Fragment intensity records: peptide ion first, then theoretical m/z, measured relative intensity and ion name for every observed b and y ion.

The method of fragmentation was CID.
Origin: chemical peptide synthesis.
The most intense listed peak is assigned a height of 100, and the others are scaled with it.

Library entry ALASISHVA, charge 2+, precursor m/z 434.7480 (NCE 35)
797.452 <1> <y8>
779.441 <7> <b8>
684.367 <100> <y7>
680.373 <12> <b7>
613.330 <38> <y6>
543.314 <3> <b6>
526.298 <18> <y5>
456.282 <14> <b5>
413.214 <42> <y4>
399.229 <3> <y8++>
390.224 <19> <b8++>
343.198 <19> <b4>
340.690 <4> <b7++>
326.182 <8> <y3>
307.169 <1> <y6++>
263.653 <1> <y5++>
256.166 <16> <b3>
207.111 <1> <y4++>
189.123 <3> <y2>
185.128 <41> <b2>

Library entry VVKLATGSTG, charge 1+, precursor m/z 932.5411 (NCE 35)
857.509 <100> <b9>
833.473 <3> <y9>
756.461 <55> <b8>
734.404 <53> <y8>
669.429 <31> <b7>
612.408 <40> <b6>
606.309 <17> <y7>
511.360 <41> <b5>
493.225 <6> <y6>
440.323 <35> <b4>
422.188 <14> <y5>
327.239 <6> <b3>
321.140 <1> <y4>

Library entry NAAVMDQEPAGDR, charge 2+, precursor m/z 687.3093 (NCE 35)
1199.500 <4> <b12>
1188.531 <11> <y11>
1117.494 <35> <y10>
1084.473 <2> <b11>
1027.451 <5> <b10>
1018.426 <100> <y9>
956.414 <2> <b9>
887.385 <38> <y8>
859.361 <41> <b8>
772.358 <14> <y7>
730.319 <9> <b7>
644.300 <26> <y6>
630.288 <4> <y12++>
602.260 <9> <b6>
594.769 <20> <y11++>
559.251 <5> <y10++>
515.257 <68> <y5>
509.717 <3> <y9++>
487.233 <10> <b5>
444.196 <1> <y8++>
418.204 <2> <y4>
386.683 <1> <y7++>
356.193 <25> <b4>
347.167 <5> <y3>
290.146 <2> <y2>
257.124 <23> <b3>
186.087 <1> <b2>